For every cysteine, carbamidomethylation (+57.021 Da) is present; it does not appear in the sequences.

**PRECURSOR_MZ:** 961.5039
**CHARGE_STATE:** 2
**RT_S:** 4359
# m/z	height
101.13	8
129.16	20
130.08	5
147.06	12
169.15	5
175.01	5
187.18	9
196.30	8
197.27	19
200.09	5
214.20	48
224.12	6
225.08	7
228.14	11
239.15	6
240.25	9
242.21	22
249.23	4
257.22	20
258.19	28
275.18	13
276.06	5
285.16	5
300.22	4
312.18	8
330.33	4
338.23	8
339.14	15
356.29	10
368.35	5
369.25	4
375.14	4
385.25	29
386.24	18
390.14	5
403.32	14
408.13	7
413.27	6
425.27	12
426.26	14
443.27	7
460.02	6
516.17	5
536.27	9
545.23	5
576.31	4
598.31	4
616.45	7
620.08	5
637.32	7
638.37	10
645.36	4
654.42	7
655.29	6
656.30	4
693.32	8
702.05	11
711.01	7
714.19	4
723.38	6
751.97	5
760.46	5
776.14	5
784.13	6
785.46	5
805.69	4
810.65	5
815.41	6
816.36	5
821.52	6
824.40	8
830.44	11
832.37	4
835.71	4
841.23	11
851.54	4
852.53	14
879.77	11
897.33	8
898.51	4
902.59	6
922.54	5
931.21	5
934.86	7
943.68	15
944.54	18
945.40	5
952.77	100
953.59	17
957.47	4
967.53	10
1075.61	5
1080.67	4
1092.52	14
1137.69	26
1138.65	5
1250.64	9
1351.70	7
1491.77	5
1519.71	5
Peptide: QINSQTLGLDTLNVQQK, carrying a sodium ion in place of a proton (+21.982 Da) at an undetermined site
Conf.: 90%
Identified fragments: a1 = 101.13, y1-H2O = 129.16, y1 = 147.06, a2 = 214.20, b2-H2O = 224.12, b2-NH3 = 225.08, b2 = 242.21, y2-H2O = 257.22, y2-NH3 = 258.19, y2 = 275.18, b3-H2O = 338.23, b3-NH3 = 339.14, b3 = 356.29, y3-H2O = 385.25, y3 = 403.32, b4-H2O = 425.27, b4-NH3 = 426.26, b4 = 443.27, y5-H2O = 598.31, y5 = 616.45, b6-H2O = 654.42, b7 = 785.46, b8-H2O = 824.40, y7 = 830.44, y15(2+) = 841.23, prec-H2O(2+) = 952.77, y8 = 967.53, b10-NH3 = 1075.61, y9 = 1080.67, b10 = 1092.52, y10 = 1137.69, y10 iso1 = 1138.65, y11 = 1250.64, y12 = 1351.70, a14 = 1491.77, b14 = 1519.71

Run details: Biological source: Salmonella phage SPN3US. Conditions of this sample: material: cells; medium: M9CA medium with glucose. The protease here was trypsin. Analysis was carried out on Orbitrap Fusion Lumos. The fragment scans are low resolution (about ±0.5 m/z).